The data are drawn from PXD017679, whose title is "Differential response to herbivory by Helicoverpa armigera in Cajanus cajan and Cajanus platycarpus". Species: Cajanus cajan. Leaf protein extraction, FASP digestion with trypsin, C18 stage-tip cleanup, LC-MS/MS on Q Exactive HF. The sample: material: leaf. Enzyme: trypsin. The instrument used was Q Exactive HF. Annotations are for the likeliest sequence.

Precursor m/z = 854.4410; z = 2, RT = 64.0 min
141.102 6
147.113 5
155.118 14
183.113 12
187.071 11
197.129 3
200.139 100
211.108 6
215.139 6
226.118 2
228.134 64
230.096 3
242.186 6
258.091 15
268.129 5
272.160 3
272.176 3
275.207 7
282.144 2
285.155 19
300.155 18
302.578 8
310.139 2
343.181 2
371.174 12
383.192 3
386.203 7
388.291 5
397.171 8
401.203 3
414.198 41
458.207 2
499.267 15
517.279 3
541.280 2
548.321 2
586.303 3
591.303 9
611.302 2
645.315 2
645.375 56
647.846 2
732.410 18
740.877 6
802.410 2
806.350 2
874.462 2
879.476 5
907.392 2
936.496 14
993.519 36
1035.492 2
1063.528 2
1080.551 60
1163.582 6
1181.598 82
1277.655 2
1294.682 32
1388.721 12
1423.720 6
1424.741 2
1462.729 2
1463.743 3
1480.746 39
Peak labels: y1 147.113, int GE 187.071, int IT-H2O 197.129, a2 200.139, b2-NH3 211.108, int IT 215.139, b2 228.134, int PC[Carbamidomethyl]-CO 230.096, int LK 242.186, int PC[Carbamidomethyl] 258.091, b3-NH3 268.129, y2 275.207, int IGE-H2O 282.144, b3 285.155, int IGE 300.155, int PC[Carbamidomethyl]L 371.174, a4 386.203, y3 388.291, b4-NH3 397.171, int GEIT 401.203, b4 414.198, int SPC[Carbamidomethyl]L 458.207, int PC[Carbamidomethyl]LK 499.267, y4 548.321, y11++ 591.303, b6-NH3 611.302, y5 645.375, y12++ 647.846, y6 732.410, y14++ 740.877, y7 879.476, y8 936.496, y9 993.519, y10-NH3 1063.528, y10 1080.551, y11-H2O 1163.582, y11 1181.598, y12-NH3 1277.655, y12 1294.682, y13 1423.720, y14-H2O 1462.729, y14-H2O iso1 1463.743, y14 1480.746
Candidates, best first:
1. NIGEITSGGFSPC[Carbamidomethyl]LKK (confidence 99%)
Precursor error: +0.8 ppm; Explained intensity: 89%; Cleavages seen: 14 of 15; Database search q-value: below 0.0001; Species: Cajanus cajan; Observed mass: 1706.867 Da; Order not fixed by the main ion series: N1-I2